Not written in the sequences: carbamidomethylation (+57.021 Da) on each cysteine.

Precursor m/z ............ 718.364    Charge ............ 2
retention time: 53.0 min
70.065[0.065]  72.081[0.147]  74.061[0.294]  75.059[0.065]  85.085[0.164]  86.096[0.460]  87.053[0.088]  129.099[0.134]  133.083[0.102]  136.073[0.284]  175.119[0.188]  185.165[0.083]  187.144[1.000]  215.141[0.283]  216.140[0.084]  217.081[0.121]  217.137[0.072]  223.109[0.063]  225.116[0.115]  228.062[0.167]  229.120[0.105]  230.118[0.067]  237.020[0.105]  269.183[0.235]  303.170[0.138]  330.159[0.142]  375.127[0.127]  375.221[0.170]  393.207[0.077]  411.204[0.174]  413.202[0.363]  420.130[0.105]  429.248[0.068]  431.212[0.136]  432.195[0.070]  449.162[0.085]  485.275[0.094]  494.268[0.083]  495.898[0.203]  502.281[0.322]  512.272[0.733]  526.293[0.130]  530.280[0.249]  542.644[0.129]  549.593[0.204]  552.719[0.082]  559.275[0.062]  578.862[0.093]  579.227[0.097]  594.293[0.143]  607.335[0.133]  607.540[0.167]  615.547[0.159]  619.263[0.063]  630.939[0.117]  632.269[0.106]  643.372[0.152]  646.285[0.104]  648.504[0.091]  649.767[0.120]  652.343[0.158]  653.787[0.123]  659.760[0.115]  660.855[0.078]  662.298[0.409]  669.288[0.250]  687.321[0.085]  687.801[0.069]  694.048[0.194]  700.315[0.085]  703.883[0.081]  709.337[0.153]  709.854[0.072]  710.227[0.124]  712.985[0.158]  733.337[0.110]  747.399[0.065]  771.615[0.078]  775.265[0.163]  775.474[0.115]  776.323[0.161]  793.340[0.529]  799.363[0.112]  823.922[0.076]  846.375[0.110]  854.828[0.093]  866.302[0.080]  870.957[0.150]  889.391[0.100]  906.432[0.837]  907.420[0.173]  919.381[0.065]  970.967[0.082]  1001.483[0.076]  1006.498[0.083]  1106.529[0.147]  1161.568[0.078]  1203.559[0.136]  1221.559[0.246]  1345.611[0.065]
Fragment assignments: 175.12 y1; 502.28 y4; 662.30 y5; 793.34 y6; 906.43 y7; 1106.53 y9; 1221.56 y10; 215.14 b2; 431.21 b4; 530.28 b5; 643.37 b6; 776.32 y6-NH3; 889.39 y7-NH3; 1203.56 y10-H2O; 413.20 b4-H2O; 512.27 b5-H2O; 74.06 a1; 187.14 a2; 709.34 precursor-H2O 2+; 709.85 precursor-NH3 2+; 217.08 int(DT); 229.12 int(ID); 72.08 Imm-V; 86.10 Imm-L/I
Candidates:
  TIDTVLMCQAQR [0.90]
Modified residues: only the fixed ones
Protein: Copper-containing nitrite reductase (aniA, I3RA07)
Protein positions: 397-408
Taxon: Haloferax mediterranei
Neutral mass: 1434.713 Da
Order taken from the database: T1-I2, Q9-Q11

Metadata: The biological source of the sample is Haloferax mediterranei ATCC 33500. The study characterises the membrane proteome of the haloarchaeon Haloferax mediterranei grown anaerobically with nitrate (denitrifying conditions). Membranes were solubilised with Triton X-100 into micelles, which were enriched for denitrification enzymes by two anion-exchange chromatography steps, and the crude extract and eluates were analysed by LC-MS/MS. Sample conditions: strain: R-4 (ATCC 33500); material: membrane fraction (detergent micelles); genotype: wild type; treatment: anaerobic with 50 mM nitrate (denitrifying); time: 6 days anaerobic incubation; medium: 20% salt water with 0.5% yeast extract; extract: Triton X-100 solubilised membrane proteins; method: reversed-phase peptide LC, positive ESI QTOF, Auto MS/MS. The proteins underwent trypsin digestion. Which fragmentation method? CID.